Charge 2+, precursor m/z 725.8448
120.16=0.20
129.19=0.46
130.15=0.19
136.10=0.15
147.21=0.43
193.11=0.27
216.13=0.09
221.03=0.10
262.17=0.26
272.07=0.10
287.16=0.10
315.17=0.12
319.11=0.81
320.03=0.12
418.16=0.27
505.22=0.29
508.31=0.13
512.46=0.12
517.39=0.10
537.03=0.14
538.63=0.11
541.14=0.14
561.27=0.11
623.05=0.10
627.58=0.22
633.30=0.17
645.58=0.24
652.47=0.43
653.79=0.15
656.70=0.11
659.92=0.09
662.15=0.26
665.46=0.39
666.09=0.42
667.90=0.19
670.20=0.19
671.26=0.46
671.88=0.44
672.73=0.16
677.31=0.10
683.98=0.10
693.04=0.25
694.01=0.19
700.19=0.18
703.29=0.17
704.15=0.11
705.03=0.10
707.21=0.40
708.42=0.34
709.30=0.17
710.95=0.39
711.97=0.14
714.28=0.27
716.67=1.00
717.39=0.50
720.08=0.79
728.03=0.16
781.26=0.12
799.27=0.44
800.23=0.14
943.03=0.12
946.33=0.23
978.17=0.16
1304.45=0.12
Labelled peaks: y1 at 147.21, y2 at 262.17, y3 at 319.11, y4 at 418.16, y5 at 505.22, y6 at 652.47, y7 at 781.26, b2 at 315.17, b4 at 541.14, b5 at 670.20, b6 at 799.27, b7 at 946.33, b8²⁺ at 517.39, b11 at 1304.45, y1-H2O at 129.19, a2 at 287.16, prec-H2O²⁺ at 716.67, immonium F at 120.16, b6 isotope at 800.23
Leading candidate: [+57.0215]-RTPEEEFSVGDK 65%
Observed mass: 1449.675 Da

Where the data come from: Proteolysis: trypsin. Fragmented by HCD. Expect fragment mass errors of up to 0.5 m/z.